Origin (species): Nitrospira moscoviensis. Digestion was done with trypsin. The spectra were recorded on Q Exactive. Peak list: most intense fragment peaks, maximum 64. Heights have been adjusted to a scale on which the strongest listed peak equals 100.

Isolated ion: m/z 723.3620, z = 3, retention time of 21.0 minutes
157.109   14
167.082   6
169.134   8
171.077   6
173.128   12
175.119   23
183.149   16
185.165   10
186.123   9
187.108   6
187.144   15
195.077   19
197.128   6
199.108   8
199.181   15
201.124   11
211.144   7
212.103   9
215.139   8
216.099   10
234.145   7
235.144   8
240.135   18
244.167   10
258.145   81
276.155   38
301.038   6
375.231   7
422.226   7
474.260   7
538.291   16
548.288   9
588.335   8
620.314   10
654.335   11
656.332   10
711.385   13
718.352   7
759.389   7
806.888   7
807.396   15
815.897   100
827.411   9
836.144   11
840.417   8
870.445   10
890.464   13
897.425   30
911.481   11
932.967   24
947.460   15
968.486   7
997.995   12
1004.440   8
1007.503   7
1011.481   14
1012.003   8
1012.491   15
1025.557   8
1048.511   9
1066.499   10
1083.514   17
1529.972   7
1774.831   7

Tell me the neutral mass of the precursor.
The m/z less the proton mass (1.00728), all multiplied by 3, is 2167.064 Da.

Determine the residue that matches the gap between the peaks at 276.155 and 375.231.
gap=99.076; residue=valine (V); residue mass=99.068

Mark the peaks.
ion	m/z
y2	276.155
y3	375.231
y4	538.291
b6	711.385
b7	840.417
b8	968.486
b9	1083.514
b10++	620.314
b13++	815.897
b14++	897.425
b16++	1011.481
y2-H2O	258.145
y10-NH3++	656.332
y16-NH3++	997.995
b9-NH3	1066.499
b13-H2O++	806.888
b13-NH3++	807.396
int PV-CO	169.134
int VT-CO	173.128
int PV	197.128
int VT	201.124
int DRIY	548.288

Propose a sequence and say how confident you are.
RPVTQEEQDRIYDYVEK
ID confidence: very strong

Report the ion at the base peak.
m/z 815.897 is assigned as b13++, that is, the first 13 residues (RPVTQEEQDRIYD), charge 2+.

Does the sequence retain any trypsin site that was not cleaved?
1, namely after R10.